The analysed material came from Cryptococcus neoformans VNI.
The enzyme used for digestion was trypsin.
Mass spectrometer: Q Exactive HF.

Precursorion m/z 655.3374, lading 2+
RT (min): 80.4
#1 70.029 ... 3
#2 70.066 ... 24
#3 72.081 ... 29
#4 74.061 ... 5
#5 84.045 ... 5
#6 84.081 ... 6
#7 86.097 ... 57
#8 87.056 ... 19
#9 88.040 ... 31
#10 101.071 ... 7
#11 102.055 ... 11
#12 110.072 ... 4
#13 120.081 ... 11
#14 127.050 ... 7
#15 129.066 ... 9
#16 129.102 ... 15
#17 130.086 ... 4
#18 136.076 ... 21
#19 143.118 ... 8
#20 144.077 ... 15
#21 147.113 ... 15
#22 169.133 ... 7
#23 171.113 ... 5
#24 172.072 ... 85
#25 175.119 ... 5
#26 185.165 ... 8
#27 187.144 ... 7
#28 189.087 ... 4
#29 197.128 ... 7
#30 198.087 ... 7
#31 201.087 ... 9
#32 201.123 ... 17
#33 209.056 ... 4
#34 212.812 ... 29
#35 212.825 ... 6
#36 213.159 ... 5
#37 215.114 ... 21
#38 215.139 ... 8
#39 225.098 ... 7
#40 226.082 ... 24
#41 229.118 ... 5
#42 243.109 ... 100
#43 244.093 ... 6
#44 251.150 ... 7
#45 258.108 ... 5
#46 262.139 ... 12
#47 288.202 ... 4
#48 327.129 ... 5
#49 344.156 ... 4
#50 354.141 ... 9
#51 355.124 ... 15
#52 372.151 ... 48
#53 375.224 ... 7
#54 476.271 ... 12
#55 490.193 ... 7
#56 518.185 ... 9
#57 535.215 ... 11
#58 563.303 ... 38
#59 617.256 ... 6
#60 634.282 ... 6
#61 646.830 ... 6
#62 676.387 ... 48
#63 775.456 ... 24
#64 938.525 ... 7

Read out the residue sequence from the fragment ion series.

Taking the precursor at m/z 655.3374 with its charge of 2+, we get a neutral mass of 1308.660 Da.

Starting from water plus a proton (19.018), the y series reads from the C-terminus:
y1 147.113: +128.095 = K
y2 262.139: +115.026 = D
y3 375.224: +113.085 = L/I
y4 476.271: +101.047 = T
y5 563.303: +87.032 = S
y6 676.387: +113.084 = L/I
y7 775.456: +99.069 = V
y8 938.525: +163.069 = Y
Last y -> MH+ (whole peptide): 371.14 = a stretch that the mass alone does not identify

b ions in order from the N-terminus, measured from a proton (1.007):
b2 172.072: +171.065 = a gap consistent with G + N
b3 243.109: +71.037 = A
b4 372.151: +129.042 = E
b5 535.215: +163.064 = Y
b6 634.282: +99.067 = V

Combined: [gap 171.065]AEYVLSTLDK. These steps give only the mass of each gap. L is written for L/I.

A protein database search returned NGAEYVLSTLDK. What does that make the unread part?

NG weighs 171.064, for the gap of 171.065.
The peptide's calculated mass is 1308.656 Da.

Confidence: confident
Identified fragments:
Imm-V: 72.081
Imm-T: 74.061
Imm-E-H2O: 84.045
Imm-K-NH3: 84.081
Imm-L/I: 86.097
a1: 87.056
Imm-D: 88.040
int. GA-CO: 101.071
Imm-E: 102.055
int. GA: 129.066
y1-H2O: 129.102
y1-NH3: 130.086
Imm-Y: 136.076
a2: 144.077
y1: 147.113
b2: 172.072
int. VL-CO: 185.165
int. TL-CO: 187.144
int. ST: 189.087
int. TL-H2O: 197.128
int. AE: 201.087
int. LS: 201.123
int. VL: 213.159
a3: 215.114
int. TL: 215.139
b3-H2O: 225.098
b3-NH3: 226.082
int. LD: 229.118
b3: 243.109
int. GAE: 258.108
y2: 262.139
a4: 344.156
b4-H2O: 354.141
b4-NH3: 355.124
b4: 372.151
y3: 375.224
y4: 476.271
b5-NH3: 518.185
b5: 535.215
y5: 563.303
b6-NH3: 617.256
b6: 634.282
y6: 676.387
y7: 775.456
y8: 938.525